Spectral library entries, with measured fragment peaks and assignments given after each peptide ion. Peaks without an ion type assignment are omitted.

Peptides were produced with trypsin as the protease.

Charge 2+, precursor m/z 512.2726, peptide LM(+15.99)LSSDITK
147.114 39 y1
197.128 31 b2-CH4SO
248.159 26 y2
261.132 30 b2
361.246 13 y3
563.300 12 y5
650.336 52 y6
763.420 100 y7
910.457 21 y8
1023.539 40 precursor
Confidence: 99%

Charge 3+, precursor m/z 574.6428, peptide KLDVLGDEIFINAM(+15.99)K
102.055 22 Imm-E
120.081 100 Imm-F
294.148 17 y2
365.185 15 y3
479.228 43 y4
569.367 13 b5
592.313 42 y5
675.384 53 y6-CH4SO
739.381 64 y6
741.412 36 b7
842.463 14 a8
852.458 17 y7
870.456 99 b8
983.542 35 b9
Confidence: 99%